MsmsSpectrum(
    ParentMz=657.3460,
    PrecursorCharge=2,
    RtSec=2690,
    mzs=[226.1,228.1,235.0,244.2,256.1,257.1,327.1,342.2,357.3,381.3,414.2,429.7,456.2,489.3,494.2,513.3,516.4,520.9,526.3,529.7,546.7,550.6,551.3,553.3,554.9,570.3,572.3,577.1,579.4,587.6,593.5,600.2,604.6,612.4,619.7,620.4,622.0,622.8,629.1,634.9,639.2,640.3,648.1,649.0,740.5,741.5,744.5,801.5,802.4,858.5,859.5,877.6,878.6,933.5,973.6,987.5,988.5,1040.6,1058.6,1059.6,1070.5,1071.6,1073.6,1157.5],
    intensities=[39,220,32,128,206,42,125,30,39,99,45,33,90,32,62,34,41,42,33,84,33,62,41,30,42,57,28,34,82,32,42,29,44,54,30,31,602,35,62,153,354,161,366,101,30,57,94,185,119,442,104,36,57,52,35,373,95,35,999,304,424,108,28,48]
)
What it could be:
- [+57.0215]-VVAEGGSYLHPK	0.85
- none of these	0.15
Formula: C59H92N16O18
Theoretical neutral mass: 1312.6776 Da
Bonds covered: 8 of 11
Protein's organism: Bacillus subtilis
Neutral mass: 1312.677 Da
Ions assigned: 244.2 y2, 381.3 y3, 744.5 y6, 801.5 y7, 858.5 y8, 429.7 y8++, 987.5 y9, 1058.6 y10, 529.7 y10++, 1157.5 y11, 579.4 y11++, 256.1 b2, 327.1 b3, 456.2 b4, 513.3 b5, 570.3 b6, 933.5 b9, 1070.5 b10, 226.1 y2-H2O, 1040.6 y10-H2O, 228.1 a2, 639.2 b7-H2O or y5-H2O, 648.1 p-H2O++, 859.5 y8 iso1, 988.5 y9 iso1, 1059.6 y10 iso1, 1071.6 b10 iso1

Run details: The sample is from Bacillus subtilis subsp. subtilis str. 168. Sample conditions: strain: 168 trp+; material: cells; extract: trypsin digest; method: LTQ Orbitrap Elite, CID. The sample was digested using trypsin. Peptides were fragmented with CID. Fragment m/z values are accurate only to about 0.5.